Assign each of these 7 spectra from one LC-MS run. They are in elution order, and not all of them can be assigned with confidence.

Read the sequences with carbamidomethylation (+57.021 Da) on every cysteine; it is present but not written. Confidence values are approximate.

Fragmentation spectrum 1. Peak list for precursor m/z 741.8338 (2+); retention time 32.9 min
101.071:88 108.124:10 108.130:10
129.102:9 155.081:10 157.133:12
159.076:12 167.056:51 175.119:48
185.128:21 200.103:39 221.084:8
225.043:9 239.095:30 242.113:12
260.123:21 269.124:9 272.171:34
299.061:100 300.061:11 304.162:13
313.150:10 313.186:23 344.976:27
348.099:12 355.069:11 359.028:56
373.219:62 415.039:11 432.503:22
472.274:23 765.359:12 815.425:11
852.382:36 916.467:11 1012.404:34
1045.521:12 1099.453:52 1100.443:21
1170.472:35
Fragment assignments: 101.071 = imm(Q) | 373.219 = y3 | 1099.453 = y9 | 175.119 = y1 | 852.382 = y7 | 1170.472 = y10 | 1012.404 = y8 | 272.171 = y2 | 313.186 = b3 | 185.128 = b2 | 765.359 = y6 | 157.133 = a2
Proposed peptide: LAQASCSNYDTPR
Estimated confidence: 0.99
Runners-up: -

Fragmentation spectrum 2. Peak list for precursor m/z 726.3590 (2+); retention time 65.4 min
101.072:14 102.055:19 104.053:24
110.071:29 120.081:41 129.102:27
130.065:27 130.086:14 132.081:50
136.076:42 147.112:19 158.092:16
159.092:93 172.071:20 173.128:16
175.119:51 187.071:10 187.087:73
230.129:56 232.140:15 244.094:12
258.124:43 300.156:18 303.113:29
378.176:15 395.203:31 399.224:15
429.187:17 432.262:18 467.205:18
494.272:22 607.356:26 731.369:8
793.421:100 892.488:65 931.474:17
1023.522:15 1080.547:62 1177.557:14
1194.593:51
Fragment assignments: 793.421 = y7 | 159.092 = imm(W) | 892.488 = y8 | 1080.547 = y10 | 230.129 = a2 | 1194.593 = y11 | 175.119 = y1 | 258.124 = b2 | 136.076 = imm(Y) | 395.203 = y3 | 303.113 = NGM internal | 607.356 = y5 | 104.053 = imm(M) | 494.272 = y4 | 172.071 = NG internal | 102.055 = imm(E) | 300.156 = GEL internal | 429.187 = b4 | 158.092 = y1-NH3 | 399.224 = VGEL internal | 232.140 = y2 | 1023.522 = y9 | 378.176 = y3-NH3 | 1177.557 = y11-NH3 | 187.071 = GE internal
Proposed peptide: AWNGMVGELVYGR
Estimated confidence: 0.99
Runners-up: -

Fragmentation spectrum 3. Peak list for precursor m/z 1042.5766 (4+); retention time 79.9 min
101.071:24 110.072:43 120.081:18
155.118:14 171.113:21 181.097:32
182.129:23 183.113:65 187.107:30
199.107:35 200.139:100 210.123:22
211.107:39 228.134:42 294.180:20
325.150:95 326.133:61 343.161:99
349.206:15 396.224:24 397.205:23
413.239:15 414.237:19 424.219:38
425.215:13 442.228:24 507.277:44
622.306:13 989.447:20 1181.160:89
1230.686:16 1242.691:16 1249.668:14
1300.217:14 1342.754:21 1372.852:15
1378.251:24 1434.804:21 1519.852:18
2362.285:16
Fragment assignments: 200.139 = a2 | 343.161 = b3 | 325.150 = b3-H2O | 1181.160 = y22++ | 326.133 = b3-NH3 | 507.277 = y5 | 110.072 = imm(H) | 228.134 = b2 | 211.107 = b2-NH3 | 424.219 = b4-H2O | 199.107 = PT internal | 181.097 = PT-H2O internal | 101.071 = a1 | 1378.251 = y26++ | 442.228 = b4 | 210.123 = b2-H2O | 171.113 = GI internal | 1434.804 = y27++ | 1342.754 = y25++ | 989.447 = y9 | 414.237 = a4 | 120.081 = imm(F) | 1519.852 = y29++ | 1230.686 = y23++ | 1242.691 = y36+++ | 413.239 = PTLT internal | 349.206 = y3 | 622.306 = y6
Proposed peptide: QVDVPTLTGAFGILASHVPTLQVLRPGLVVVHTEDGTTTK
Estimated confidence: 0.90
Runners-up: -

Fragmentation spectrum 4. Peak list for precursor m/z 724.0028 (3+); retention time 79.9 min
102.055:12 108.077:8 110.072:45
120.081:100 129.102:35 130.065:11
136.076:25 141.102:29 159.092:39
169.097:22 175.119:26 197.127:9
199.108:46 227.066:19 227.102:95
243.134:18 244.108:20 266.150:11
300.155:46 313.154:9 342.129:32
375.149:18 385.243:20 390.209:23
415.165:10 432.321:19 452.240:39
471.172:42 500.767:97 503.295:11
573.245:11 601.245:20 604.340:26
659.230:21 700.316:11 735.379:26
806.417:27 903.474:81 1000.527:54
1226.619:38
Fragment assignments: 500.767 = y10++ | 227.102 = PE internal | 903.474 = y9 | 1000.527 = y10 | 199.108 = PE-CO internal | 471.172 = b4 | 452.240 = y9++ | 159.092 = imm(W) | 1226.619 = y12 | 342.129 = b3 | 141.102 = PA-CO internal | 806.417 = y8 | 735.379 = y7 | 175.119 = y1 | 604.340 = y6 | 390.209 = y4 | 169.097 = PA internal | 659.230 = b6 | 244.108 = GW internal | 601.245 = PEMGW internal | 227.066 = b2-H2O | 375.149 = MGW internal | 102.055 = a1 | 700.316 = PEMGWV internal | 503.295 = y5 | 266.150 = PPA internal | 415.165 = PEMG internal | 197.127 = VP internal
Proposed peptide: [Acetyl]-SDPEMGWVPEPPAMTLGASR
Estimated confidence: 0.99
Runners-up: -

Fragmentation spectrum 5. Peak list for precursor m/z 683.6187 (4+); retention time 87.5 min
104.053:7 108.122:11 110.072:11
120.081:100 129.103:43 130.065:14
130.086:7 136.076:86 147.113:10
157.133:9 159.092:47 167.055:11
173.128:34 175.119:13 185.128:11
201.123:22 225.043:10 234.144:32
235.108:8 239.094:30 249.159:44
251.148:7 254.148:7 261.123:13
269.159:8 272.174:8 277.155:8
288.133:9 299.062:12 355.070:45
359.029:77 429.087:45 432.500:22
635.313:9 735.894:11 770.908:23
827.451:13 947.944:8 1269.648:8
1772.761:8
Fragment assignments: 120.081 = imm(F) | 136.076 = imm(Y) | 159.092 = imm(W) | 249.159 = a2 | 129.103 = y1-H2O | 173.128 = SI-CO internal | 234.144 = y2 | 770.908 = y13++ | 201.123 = SI internal | 827.451 = y14++ | 185.128 = LA internal | 147.113 = y1 | 157.133 = LA-CO internal | 288.133 = TW internal | 1269.648 = y10 | 277.155 = b2 | 130.086 = y1-NH3 | 251.148 = y4-H2O++ | 104.053 = imm(M)
Proposed peptide: LYSTWIGGSILASLDTFKKMWVSK
Estimated confidence: 0.90
Runners-up: -

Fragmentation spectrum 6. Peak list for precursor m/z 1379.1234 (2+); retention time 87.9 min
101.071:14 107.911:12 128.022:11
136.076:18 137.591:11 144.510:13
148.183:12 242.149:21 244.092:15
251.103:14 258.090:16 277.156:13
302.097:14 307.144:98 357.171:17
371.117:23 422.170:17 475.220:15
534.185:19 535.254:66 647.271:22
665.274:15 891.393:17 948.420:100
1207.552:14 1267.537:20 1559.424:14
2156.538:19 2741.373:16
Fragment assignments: 948.420 = y8 | 307.144 = y2 | 535.254 = y4 | 371.117 = b4-H2O | 647.271 = b6-H2O | 242.149 = LQ internal | 1267.537 = y11 | 534.185 = b5-H2O | 136.076 = imm(Y) | 891.393 = y7 | 422.170 = y3 | 258.090 = PC internal | 244.092 = QD internal | 665.274 = b6 | 251.103 = SY internal | 302.097 = b3 | 101.071 = imm(Q) | 277.156 = YL internal
Proposed peptide: DGESYLQLQDLLDGFDGPCVLDCK
Estimated confidence: 0.90
Runners-up: -

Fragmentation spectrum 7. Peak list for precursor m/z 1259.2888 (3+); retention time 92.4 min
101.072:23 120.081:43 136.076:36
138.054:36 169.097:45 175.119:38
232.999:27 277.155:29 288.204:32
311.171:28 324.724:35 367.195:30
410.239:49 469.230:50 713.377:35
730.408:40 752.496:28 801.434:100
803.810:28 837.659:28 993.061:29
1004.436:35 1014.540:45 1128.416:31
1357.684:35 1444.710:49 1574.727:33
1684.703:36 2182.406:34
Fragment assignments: 801.434 = y7 | 469.230 = PIEE internal | 410.239 = PALQ internal | 1444.710 = y14 | 169.097 = PA internal | 1014.540 = y10 | 120.081 = imm(F) | 730.408 = y6 | 175.119 = y1 | 136.076 = imm(Y) | 1357.684 = y13 | 713.377 = y6-NH3 | 288.204 = y2 | 367.195 = PTPA internal | 277.155 = YL internal | 101.072 = imm(Q)
Proposed peptide: ADTPIEEFTPTPAFPALQYLESVDEGGVAWQAGLR
Estimated confidence: 0.60
Runners-up: -

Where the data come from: Biological source: Mus musculus. Hippocampi homogenised in 25 mM ammonium bicarbonate, digested in-solution with trypsin, and analysed by label-free LC-MS/MS on a Q Exactive. The sample: strain: C57BL/6J; material: hippocampus; time: 7 days after status epilepticus induction. The proteins were cleaved with trypsin. Spectra from Q Exactive.